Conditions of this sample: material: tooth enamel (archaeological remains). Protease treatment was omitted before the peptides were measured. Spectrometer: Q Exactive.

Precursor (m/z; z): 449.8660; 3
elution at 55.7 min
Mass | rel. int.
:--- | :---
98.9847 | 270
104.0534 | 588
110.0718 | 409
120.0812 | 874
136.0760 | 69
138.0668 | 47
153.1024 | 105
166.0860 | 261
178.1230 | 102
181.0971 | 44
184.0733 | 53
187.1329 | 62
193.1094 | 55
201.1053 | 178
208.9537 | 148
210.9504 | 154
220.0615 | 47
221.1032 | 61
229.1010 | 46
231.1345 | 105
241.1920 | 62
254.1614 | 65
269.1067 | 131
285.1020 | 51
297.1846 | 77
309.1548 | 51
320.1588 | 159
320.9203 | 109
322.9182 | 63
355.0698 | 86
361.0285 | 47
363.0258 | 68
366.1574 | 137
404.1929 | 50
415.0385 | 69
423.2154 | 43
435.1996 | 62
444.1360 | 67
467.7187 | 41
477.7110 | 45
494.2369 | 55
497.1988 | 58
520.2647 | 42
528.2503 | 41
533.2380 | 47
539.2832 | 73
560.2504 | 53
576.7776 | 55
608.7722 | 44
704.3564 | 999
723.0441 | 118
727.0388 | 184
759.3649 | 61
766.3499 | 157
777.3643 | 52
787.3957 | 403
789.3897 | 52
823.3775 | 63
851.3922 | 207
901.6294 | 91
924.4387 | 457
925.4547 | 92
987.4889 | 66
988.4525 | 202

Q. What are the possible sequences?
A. MPMHM(ox)PRMPGF (0.95)

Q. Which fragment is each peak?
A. 166.0860 y1, 320.1588 y3, 704.3564 y6, 851.3922 y7, 988.4525 y8, 560.2504 y9^2, 608.7722 y10^2, 229.1010 b2, 497.1988 b4, 787.3957 y7-64, 528.2503 y9-64^2, 576.7776 y10-64^2, 201.1053 a2, 254.1614 internal PR, 269.1067 internal MH, 285.1020 internal HM(ox), 366.1574 internal PMH, 766.3499 internal PMHM(ox)PR, 104.0534 M immonium, 110.0718 H immonium, 120.0812 F immonium

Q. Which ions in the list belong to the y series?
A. y1, y3, y6, y7, y8, y9 and y10.

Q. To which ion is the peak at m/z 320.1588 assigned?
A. m/z 320.1588 is identified as y3, representing the last 3 residues (PGF), charge 1+.

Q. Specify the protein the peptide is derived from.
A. Enamelin (ENAM, Q9NRM1), residues 40 to 50.

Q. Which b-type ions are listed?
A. b2 and b4.